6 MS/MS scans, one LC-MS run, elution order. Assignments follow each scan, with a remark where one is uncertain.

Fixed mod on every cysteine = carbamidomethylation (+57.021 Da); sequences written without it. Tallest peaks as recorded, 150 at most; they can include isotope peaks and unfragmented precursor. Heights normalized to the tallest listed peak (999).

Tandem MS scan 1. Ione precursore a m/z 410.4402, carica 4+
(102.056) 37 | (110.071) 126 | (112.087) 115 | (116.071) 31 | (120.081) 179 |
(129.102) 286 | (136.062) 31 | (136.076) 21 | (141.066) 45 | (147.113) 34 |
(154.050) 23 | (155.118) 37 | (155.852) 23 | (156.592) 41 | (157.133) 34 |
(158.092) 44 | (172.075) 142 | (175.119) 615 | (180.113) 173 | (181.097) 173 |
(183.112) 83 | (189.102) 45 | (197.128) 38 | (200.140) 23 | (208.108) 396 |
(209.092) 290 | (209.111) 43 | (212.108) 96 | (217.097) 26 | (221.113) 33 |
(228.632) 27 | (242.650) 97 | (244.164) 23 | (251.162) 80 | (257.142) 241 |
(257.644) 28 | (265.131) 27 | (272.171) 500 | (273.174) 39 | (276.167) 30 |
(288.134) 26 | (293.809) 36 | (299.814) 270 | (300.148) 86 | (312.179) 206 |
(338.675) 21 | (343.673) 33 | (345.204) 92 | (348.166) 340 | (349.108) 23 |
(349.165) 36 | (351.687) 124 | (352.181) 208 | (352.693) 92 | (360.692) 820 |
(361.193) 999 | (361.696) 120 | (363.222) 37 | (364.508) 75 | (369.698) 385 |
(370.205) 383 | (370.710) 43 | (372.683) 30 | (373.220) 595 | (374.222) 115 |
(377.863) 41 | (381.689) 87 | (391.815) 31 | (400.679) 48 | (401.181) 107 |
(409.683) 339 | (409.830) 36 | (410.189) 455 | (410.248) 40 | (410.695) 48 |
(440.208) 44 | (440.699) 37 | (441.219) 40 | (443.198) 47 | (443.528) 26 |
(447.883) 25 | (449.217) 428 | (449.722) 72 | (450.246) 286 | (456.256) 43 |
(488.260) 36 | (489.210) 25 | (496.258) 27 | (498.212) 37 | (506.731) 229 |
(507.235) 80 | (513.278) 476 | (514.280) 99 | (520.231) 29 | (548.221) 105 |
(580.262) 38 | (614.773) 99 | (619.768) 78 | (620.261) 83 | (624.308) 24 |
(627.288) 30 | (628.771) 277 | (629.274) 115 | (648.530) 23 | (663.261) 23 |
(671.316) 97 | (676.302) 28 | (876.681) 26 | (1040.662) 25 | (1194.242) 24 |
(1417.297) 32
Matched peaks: 175.119 -> y1 +R | 312.179 -> y2 +H | 156.592 -> y2^2 | 441.219 -> y3 +E | 221.113 -> y3^2 | 449.217 -> y7^2 | 299.814 -> y7^3 | 580.262 -> y9^2 +FD | 200.140 -> b2 +KA | 627.288 -> b5 +LS(+79.97)F | 506.731 -> b8^2 +DNR | 443.198 -> b11^3 +GEE | 158.092 -> y1-17 | 212.108 -> y3-18^2 | 440.208 -> y7-18^2 | 440.699 -> y7-17^2 | 614.773 -> y10-98^2 | 671.316 -> y11-98^2 | 183.112 -> b2-17 | 498.212 -> b8-17^2 | 102.056 -> immonium E | 110.071 -> immonium H | 112.087 -> immonium R-17 | 120.081 -> immonium F | 300.148 -> y7^3 M+1 | 443.528 -> b11^3 M+1 | 449.722 -> y7^2 M+1 | 507.235 -> b8^2 M+1
Sequences that fit:
* KALS(+79.97)FDNRGEEHR (confidence 99%)
Formula: C65H104N23O25P
Order not fixed by the main ion series: K1-A2, L3-S4, N7-R8, G9-E10

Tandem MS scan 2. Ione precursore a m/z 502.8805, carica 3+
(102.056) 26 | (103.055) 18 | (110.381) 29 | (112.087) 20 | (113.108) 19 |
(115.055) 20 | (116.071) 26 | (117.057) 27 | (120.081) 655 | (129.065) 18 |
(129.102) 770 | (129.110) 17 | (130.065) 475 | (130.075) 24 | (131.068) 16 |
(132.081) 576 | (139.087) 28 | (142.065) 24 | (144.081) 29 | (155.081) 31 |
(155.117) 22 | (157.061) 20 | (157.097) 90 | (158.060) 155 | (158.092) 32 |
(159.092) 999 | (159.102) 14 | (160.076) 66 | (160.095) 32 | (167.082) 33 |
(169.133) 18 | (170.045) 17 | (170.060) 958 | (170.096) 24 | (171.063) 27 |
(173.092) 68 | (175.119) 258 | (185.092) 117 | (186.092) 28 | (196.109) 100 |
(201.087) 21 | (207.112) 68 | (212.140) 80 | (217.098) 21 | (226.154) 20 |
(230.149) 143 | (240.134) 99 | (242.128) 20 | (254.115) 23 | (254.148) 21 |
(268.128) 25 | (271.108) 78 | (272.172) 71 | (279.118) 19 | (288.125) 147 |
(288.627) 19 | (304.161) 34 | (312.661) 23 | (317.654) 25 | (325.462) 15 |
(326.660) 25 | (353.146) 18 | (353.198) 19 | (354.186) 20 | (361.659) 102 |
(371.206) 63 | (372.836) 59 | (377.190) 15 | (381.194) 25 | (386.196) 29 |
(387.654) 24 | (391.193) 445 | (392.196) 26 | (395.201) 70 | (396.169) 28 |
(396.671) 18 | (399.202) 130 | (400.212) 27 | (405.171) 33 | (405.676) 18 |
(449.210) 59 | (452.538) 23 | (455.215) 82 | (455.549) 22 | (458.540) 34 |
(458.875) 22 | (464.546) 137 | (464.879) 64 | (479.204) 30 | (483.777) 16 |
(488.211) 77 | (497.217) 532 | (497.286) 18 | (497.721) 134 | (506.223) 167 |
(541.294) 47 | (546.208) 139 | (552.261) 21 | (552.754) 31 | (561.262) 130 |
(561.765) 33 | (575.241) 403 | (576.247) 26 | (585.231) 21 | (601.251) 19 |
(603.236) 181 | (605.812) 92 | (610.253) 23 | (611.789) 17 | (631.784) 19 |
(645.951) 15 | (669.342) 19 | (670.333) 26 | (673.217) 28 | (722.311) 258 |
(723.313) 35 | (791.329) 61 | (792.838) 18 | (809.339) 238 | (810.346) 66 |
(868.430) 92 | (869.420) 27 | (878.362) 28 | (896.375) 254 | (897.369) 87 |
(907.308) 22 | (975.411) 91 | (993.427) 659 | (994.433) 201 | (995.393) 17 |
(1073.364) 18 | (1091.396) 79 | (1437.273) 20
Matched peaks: 175.119 -> y1 +R | 304.161 -> y2 +E | 391.193 -> y3 +S | 506.223 -> y4 +D | 673.217 -> y5 +S(+79.97) | 907.308 -> y7 +SF | 1091.396 -> y9 +PS | 546.208 -> y9^2 | 610.253 -> y10^2 +K | 158.092 -> y1-17 | 488.211 -> y4-18 | 575.241 -> y5-98 | 288.125 -> y5-98^2 | 722.311 -> y6-98 | 361.659 -> y6-98^2 | 809.339 -> y7-98 | 405.171 -> y7-98^2 | 896.375 -> y8-98 | 993.427 -> y9-98 | 497.217 -> y9-98^2 | 561.262 -> y10-98^2 | 601.251 -> y10-18^2 | 611.789 -> y11-98^2 | 399.202 -> b3-17 | 669.342 -> b6-18 | 157.097 -> int PS-28 | 167.082 -> int PS-18 | 185.092 -> int PS | 212.140 -> int TK-18 | 226.154 -> int KP | 230.149 -> int TK | 102.056 -> immonium E | 112.087 -> immonium R-17 | 120.081 -> immonium F | 159.092 -> immonium W | 160.095 -> immonium W M+1 | 288.627 -> y5-98^2 M+1 | 392.196 -> y3 M+1 | 405.676 -> y7-98^2 M+1 | 497.721 -> y9-98^2 M+1 | 561.765 -> y10-98^2 M+1 | 576.247 -> y5-98 M+1 | 723.313 -> y6-98 M+1 | 810.346 -> y7-98 M+1 | 994.433 -> y9-98 M+1
Sequences that fit:
* WTKPSSFS(+79.97)DSER (confidence 99%)
Formula: C62H92N17O25P
Order not fixed by the main ion series: W1-T2, P4-S5, S6-F7

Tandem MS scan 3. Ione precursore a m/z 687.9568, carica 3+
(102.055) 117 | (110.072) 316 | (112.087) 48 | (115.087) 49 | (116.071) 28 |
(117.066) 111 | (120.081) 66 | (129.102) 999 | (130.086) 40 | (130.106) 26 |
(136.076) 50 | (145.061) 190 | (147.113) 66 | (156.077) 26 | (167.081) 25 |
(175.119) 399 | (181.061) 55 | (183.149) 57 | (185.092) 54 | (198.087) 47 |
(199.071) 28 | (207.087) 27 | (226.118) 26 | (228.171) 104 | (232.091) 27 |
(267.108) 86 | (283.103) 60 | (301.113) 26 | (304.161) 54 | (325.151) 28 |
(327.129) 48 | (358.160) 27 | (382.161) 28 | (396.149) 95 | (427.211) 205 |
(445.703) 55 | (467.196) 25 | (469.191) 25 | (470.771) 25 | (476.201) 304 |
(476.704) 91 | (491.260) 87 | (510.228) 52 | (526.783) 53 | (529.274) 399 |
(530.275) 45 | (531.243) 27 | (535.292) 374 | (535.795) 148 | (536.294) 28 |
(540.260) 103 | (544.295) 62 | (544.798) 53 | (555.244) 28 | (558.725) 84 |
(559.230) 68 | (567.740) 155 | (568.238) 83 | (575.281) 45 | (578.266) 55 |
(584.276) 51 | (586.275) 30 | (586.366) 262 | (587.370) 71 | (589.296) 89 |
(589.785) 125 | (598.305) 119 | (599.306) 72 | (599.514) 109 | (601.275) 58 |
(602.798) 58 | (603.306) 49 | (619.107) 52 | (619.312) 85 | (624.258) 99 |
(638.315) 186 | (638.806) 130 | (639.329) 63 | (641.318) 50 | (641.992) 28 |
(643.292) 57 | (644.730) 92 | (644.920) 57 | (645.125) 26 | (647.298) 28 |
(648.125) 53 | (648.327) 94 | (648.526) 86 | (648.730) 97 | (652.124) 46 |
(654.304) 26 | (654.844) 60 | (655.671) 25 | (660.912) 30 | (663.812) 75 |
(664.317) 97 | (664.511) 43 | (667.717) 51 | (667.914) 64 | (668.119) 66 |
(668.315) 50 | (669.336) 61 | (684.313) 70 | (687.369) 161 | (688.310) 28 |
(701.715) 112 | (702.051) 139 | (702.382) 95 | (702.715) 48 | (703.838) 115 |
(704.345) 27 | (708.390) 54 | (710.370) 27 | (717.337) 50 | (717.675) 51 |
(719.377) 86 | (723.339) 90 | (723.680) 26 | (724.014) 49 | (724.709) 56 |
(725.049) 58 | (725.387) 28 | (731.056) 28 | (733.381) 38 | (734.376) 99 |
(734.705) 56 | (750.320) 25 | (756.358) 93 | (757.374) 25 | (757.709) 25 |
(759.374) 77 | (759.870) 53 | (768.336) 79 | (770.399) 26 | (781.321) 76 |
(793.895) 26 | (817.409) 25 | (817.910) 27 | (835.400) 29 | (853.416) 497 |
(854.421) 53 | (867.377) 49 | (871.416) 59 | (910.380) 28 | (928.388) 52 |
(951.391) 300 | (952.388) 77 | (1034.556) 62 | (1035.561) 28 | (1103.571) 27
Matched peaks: 175.119 -> y1 +R | 304.161 -> y2 +E | 529.274 -> y4 +PQ | 951.391 -> y8 | 476.201 -> y8^2 | 589.785 -> y10^2 +VK | 647.298 -> y11^2 +D | 703.838 -> y12^2 +L | 145.061 -> b2 +SG | 232.091 -> b3 +S | 669.336 -> y6-98 | 756.358 -> y7-98 | 853.416 -> y8-98 | 427.211 -> y8-98^2 | 467.196 -> y8-18^2 | 491.260 -> y9-98^2 | 531.243 -> y9-18^2 | 654.844 -> y12-98^2 | 719.377 -> y13-98^2 | 301.113 -> b4-98 | 117.066 -> a2 | 358.160 -> int ELD | 102.055 -> immonium E | 112.087 -> immonium R-17 | 476.704 -> y8^2 M+1 | 530.275 -> y4 M+1 | 704.345 -> y12^2 M+1 | 854.421 -> y8-98 M+1 | 952.388 -> y8 M+1
Sequences that fit:
* SGSS(+79.97)QELDVKPSAS(+79.97)PQER (confidence 45%)
* SGS(+79.97)SQELDVKPSAS(+79.97)PQER (confidence 40%)

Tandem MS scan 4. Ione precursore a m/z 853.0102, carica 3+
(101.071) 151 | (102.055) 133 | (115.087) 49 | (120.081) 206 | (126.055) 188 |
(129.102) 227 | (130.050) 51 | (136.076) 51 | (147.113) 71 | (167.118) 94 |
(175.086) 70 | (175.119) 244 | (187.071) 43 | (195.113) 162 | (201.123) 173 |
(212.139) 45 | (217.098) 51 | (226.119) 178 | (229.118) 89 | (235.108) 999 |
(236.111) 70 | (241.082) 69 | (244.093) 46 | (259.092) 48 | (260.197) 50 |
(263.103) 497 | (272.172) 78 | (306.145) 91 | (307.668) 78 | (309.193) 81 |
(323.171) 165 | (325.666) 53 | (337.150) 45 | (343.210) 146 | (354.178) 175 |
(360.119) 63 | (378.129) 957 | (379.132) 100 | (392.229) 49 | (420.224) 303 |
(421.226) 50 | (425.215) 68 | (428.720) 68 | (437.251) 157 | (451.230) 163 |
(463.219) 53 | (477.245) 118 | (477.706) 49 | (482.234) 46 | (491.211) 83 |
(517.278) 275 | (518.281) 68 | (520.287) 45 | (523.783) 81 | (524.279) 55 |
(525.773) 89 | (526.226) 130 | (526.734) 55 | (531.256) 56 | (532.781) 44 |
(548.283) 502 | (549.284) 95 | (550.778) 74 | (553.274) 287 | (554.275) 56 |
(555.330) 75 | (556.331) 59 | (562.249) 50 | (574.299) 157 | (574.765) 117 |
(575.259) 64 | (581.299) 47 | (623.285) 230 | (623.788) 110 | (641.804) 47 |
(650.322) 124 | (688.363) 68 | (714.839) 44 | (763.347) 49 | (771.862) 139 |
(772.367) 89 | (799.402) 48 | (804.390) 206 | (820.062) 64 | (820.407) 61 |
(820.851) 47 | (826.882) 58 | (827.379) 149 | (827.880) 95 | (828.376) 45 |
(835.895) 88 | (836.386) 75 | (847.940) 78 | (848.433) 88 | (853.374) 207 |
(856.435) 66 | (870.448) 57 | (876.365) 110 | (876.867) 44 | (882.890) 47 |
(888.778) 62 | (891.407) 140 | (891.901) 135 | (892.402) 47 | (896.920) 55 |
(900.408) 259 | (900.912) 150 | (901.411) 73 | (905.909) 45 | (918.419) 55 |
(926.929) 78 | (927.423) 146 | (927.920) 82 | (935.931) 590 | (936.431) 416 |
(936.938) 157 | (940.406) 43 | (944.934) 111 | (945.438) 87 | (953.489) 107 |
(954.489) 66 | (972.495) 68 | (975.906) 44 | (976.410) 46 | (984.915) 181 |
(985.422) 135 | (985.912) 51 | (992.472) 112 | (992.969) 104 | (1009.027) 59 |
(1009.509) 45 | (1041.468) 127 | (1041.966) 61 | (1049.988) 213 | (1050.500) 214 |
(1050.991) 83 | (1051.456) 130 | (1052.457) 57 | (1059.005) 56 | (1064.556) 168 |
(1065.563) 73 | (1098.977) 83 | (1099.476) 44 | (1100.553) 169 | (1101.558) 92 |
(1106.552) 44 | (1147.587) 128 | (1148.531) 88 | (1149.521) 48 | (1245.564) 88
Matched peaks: 175.119 -> y1 +R | 523.783 -> y8^2 | 581.299 -> y9^2 +D | 263.103 -> b2 +DF | 378.129 -> b3 +D | 491.211 -> b4 +I | 562.249 -> b5 +A | 820.851 -> y13-98^2 | 984.915 -> y16-98^2 | 1041.468 -> y17-98^2 | 1098.977 -> y18-98^2 | 360.119 -> b3-18 | 235.108 -> a2 | 463.219 -> a4 | 101.071 -> immonium Q | 102.055 -> immonium E | 120.081 -> immonium F | 236.111 -> a2 M+1 | 379.132 -> b3 M+1 | 985.422 -> y16-98^2 M+1 | 1041.966 -> y17-98^2 M+1 | 1099.476 -> y18-98^2 M+1
Sequences that fit:
* DFDIAEQNES(+79.97)S(+79.97)DEESLRKER (confidence 75%)
* DFDIAEQNESS(+79.97)DEES(+79.97)LRKER (confidence 10%)
* DFDIAEQNES(+79.97)SDEES(+79.97)LRKER (confidence 5%)

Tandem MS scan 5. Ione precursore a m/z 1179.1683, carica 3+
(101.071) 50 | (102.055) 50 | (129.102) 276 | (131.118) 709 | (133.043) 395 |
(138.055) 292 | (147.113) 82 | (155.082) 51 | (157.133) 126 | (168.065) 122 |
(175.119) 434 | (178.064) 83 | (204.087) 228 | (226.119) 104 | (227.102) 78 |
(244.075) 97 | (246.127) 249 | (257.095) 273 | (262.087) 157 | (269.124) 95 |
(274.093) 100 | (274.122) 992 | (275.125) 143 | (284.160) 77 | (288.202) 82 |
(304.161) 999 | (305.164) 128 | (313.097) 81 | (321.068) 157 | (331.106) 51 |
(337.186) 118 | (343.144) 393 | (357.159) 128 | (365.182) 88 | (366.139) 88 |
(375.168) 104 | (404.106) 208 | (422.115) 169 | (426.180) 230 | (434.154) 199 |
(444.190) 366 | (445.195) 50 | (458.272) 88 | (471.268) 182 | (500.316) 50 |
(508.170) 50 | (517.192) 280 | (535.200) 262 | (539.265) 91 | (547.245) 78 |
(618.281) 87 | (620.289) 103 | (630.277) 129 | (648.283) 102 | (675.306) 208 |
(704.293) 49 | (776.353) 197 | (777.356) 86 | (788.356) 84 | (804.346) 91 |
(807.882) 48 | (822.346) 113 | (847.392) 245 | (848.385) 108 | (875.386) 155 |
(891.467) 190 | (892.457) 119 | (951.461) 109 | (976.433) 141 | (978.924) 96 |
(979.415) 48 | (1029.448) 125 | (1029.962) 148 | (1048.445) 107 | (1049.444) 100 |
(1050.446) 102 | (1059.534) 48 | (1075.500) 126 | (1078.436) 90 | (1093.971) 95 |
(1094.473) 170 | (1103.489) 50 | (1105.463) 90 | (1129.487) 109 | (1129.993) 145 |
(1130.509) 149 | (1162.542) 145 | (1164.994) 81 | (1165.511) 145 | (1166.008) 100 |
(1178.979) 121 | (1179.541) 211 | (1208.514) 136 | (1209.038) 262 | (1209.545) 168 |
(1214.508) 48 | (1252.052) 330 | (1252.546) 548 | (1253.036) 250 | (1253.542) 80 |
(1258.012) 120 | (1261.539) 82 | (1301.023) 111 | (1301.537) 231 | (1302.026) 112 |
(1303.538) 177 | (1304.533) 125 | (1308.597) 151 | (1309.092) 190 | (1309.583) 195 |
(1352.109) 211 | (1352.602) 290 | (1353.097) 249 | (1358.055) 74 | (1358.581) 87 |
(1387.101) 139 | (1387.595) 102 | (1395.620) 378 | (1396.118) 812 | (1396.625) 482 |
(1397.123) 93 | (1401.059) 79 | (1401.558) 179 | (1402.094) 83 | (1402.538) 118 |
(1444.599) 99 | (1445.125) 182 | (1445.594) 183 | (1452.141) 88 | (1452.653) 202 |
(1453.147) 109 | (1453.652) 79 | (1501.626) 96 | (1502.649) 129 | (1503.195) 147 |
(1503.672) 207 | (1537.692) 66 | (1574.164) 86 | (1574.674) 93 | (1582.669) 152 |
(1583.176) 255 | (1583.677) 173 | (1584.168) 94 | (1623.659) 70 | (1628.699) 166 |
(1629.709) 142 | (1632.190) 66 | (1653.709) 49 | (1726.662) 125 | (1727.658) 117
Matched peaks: 175.119 -> y1 +R | 304.161 -> y2 +E | 547.245 -> y4 +QD | 618.281 -> y5 +A | 675.306 -> y6 +G | 776.353 -> y7 +T | 847.392 -> y8 +A | 976.433 -> y9 +E | 1105.463 -> y10 +E | 1726.662 -> y15 | 1078.436 -> y19^2 | 1301.023 -> y24^2 | 1444.599 -> y27^2 +SSL | 274.122 -> b2 +LC | 434.154 -> b3 +C | 535.200 -> b4 +T | 648.283 -> b5 +L | 822.346 -> b7 +SS | 1303.538 -> y12-98 | 1628.699 -> y15-98 | 978.924 -> y18-98^2 | 1029.448 -> y19-98^2 | 1093.971 -> y20-98^2 | 1129.487 -> y21-98^2 | 1208.514 -> y23-98^2 | 1252.052 -> y24-98^2 | 1308.597 -> y25-98^2 | 1352.109 -> y26-98^2 | 1395.620 -> y27-98^2 | 517.192 -> b4-18 | 630.277 -> b5-18 | 804.346 -> b7-18 | 1632.190 -> b31-98^2 | 246.127 -> a2 | 620.289 -> a5 | 244.075 -> int CT-18 | 262.087 -> int CT | 321.068 -> int CC | 357.159 -> int CTL-18 | 375.168 -> int CTL | 404.106 -> int CCT-18 | 422.115 -> int CCT | 101.071 -> immonium Q | 102.055 -> immonium E | 133.043 -> immonium C(cam) | 275.125 -> b2 M+1 | 305.164 -> y2 M+1 | 777.356 -> y7 M+1 | 1094.473 -> y20-98^2 M+1 | 1129.993 -> y21-98^2 M+1 | 1252.546 -> y24-98^2 M+1 | 1304.533 -> y12-98 M+1 | 1309.092 -> y25-98^2 M+1 | 1309.583 -> y25-98^2 M+2 | 1352.602 -> y26-98^2 M+1 | 1353.097 -> y26-98^2 M+2 | 1396.118 -> y27-98^2 M+1 | 1396.625 -> y27-98^2 M+2 | 1397.123 -> y27-98^2 M+3 | 1629.709 -> y15-98 M+1 | 1727.658 -> y15 M+1
Sequences that fit:
* LCCTLSSLSSAAETGRDPLDS(+79.97)EEEATGAQDER (confidence 99%)
Formula: C136H224N41O63PS2
Order not fixed by the main ion series: L1-C2, S9-E13, T14-D17, P18-E22, Q29-D30

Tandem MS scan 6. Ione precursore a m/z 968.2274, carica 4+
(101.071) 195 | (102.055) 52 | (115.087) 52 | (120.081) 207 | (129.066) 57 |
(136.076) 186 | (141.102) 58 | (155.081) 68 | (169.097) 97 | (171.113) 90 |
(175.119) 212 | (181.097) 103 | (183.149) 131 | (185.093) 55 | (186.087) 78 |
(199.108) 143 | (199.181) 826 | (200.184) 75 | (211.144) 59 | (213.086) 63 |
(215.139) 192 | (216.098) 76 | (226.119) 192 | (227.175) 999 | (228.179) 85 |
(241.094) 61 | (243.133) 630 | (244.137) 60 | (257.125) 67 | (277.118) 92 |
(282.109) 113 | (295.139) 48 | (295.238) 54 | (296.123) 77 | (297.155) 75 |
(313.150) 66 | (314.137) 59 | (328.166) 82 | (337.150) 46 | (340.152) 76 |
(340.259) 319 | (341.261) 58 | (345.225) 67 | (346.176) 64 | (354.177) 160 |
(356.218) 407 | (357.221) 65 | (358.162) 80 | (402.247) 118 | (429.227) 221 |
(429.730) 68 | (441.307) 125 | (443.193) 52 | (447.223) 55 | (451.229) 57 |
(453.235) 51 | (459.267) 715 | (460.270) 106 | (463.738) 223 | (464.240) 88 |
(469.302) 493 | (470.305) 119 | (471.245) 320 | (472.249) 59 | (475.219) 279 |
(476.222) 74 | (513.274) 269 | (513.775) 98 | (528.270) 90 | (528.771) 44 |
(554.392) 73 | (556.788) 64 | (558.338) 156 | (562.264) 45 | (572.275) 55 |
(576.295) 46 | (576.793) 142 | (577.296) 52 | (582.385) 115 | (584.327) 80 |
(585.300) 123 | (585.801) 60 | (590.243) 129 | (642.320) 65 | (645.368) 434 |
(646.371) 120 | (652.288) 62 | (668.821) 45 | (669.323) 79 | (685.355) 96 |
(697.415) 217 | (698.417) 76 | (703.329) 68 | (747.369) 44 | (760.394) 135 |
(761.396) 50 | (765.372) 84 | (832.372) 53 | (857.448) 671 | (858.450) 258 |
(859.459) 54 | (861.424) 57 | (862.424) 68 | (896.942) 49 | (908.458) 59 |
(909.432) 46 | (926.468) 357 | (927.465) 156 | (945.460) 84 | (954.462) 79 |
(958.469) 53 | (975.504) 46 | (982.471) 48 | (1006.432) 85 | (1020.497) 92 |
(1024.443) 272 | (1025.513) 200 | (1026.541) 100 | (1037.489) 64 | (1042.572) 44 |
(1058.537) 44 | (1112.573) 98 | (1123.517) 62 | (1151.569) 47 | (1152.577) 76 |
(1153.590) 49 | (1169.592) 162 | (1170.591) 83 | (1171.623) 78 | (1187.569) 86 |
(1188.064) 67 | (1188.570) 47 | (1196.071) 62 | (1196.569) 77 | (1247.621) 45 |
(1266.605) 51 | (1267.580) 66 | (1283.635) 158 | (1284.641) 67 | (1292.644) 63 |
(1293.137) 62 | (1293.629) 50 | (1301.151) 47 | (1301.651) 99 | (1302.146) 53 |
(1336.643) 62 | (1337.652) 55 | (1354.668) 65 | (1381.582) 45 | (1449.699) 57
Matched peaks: 175.119 -> y1 +R | 345.225 -> y3 +GL | 402.247 -> y4 +G | 459.267 -> y5 +G | 558.338 -> y6 +V | 645.368 -> y7 +S | 760.394 -> y8 +D | 857.448 -> y9 +P | 429.227 -> y9^2 | 1024.443 -> y10 +S(+79.97) | 1123.517 -> y11 +V | 562.264 -> y11^2 | 227.175 -> b2 +LI | 340.259 -> b3 +L | 469.302 -> b4 +E | 582.385 -> b5 +L | 697.415 -> b6 +D | 1171.623 -> b10 | 926.468 -> y10-98 | 1006.432 -> y10-18 | 463.738 -> y10-98^2 | 513.274 -> y11-98^2 | 1112.573 -> y12-98 | 556.788 -> y12-98^2 | 1169.592 -> y13-98 | 585.300 -> y13-98^2 | 1283.635 -> y14-98 | 642.320 -> y14-98^2 | 1354.668 -> y15-98 | 1196.071 -> y25-98^2 | 1301.151 -> y27-98^2 | 199.181 -> a2 | 441.307 -> a4 | 554.392 -> a5 | 171.113 -> int LG | 181.097 -> int PT-18 | 183.149 -> int PI-28 | 185.093 -> int DP-28 | 186.087 -> int NA | 199.108 -> int PT | 211.144 -> int PI | 213.086 -> int DP | 215.139 -> int LE-28 | 216.098 -> int SQ | 243.133 -> int LE | 277.118 -> int FE | 296.123 -> int DPT-18 | 314.137 -> int DPT | 328.166 -> int PTF-18 | 340.152 -> int ELD-18 | 346.176 -> int PTF | 356.218 -> int ILE | 358.162 -> int ELD | 471.245 -> int LELD | 475.219 -> int PTFE | 572.275 -> int PTFEP | 652.288 -> int PTHMNA | 685.355 -> int PTFEPI | 101.071 -> immonium Q | 102.055 -> immonium E | 120.081 -> immonium F | 200.184 -> a2 M+1 | 228.179 -> b2 M+1 | 244.137 -> int LE M+1 | 341.261 -> b3 M+1 | 357.221 -> int ILE M+1 | 429.730 -> y9^2 M+1 | 460.270 -> y5 M+1 | 464.240 -> y10-98^2 M+1 | 470.305 -> b4 M+1 | 472.249 -> int LELD M+1 | 476.222 -> int PTFE M+1 | 513.775 -> y11-98^2 M+1 | 585.801 -> y13-98^2 M+1 | 646.371 -> y7 M+1 | 698.417 -> b6 M+1 | 761.396 -> y8 M+1 | 858.450 -> y9 M+1 | 859.459 -> y9 M+2 | 927.465 -> y10-98 M+1 | 1170.591 -> y13-98 M+1 | 1196.569 -> y25-98^2 M+1 | 1284.641 -> y14-98 M+1 | 1301.651 -> y27-98^2 M+1 | 1302.146 -> y27-98^2 M+2
Sequences that fit:
* LILELDPTFEPIPTHMNALGSQANGSVS(+79.97)PDSVGGGLR (confidence 99%)
Formula: C165H266N45O58PS
Order not fixed by the main ion series: P7-E10, P11-S26, G35-L36

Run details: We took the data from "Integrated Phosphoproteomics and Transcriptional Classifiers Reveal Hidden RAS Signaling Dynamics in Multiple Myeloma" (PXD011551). Taxonomy: Homo sapiens. Phosphoproteomics of human multiple myeloma cell lines to study RAS-related signaling. Here two lines, MM.1S and AMO-1, are profiled in three biological replicates each, label-free. Conditions of this sample: health: multiple myeloma; strain: MM.1S; extract: phosphopeptide enrichment (Fe3+-IMAC). enzyme=trypsin. MS/MS on Q Exactive Plus, fragmentation by HCD.